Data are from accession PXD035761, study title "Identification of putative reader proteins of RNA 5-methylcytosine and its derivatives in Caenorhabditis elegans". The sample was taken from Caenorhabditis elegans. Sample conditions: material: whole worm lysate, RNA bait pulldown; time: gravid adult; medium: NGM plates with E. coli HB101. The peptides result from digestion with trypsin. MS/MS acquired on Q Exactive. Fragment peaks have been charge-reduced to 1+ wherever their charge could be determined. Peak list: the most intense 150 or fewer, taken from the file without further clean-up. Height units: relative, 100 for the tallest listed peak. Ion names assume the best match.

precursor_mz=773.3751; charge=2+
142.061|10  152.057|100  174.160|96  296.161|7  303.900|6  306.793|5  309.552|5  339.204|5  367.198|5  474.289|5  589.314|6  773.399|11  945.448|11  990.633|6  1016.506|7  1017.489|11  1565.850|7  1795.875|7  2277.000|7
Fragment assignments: y8 (945.448); y9 +A (1016.506); b3 +[Gln->pyro-Glu]-QLA (296.161); b4 +A (367.198); a4 (339.204)
Leading candidate: [Gln->pyro-Glu]-QLAAYASAFNHDVR
Estimated confidence: fairly high, 90%
Other candidates: -
Mods: cyclisation to pyroglutamate on the N-terminus
Formula: C69H100N20O21
Error: -1.0 ppm
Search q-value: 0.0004
Protein match: Mitochondrial genome maintenance exonuclease 1 (C27H6.9, A9QY30)
Protein positions: 205-218
Species: Caenorhabditis elegans
Observed mass: 1544.736 Da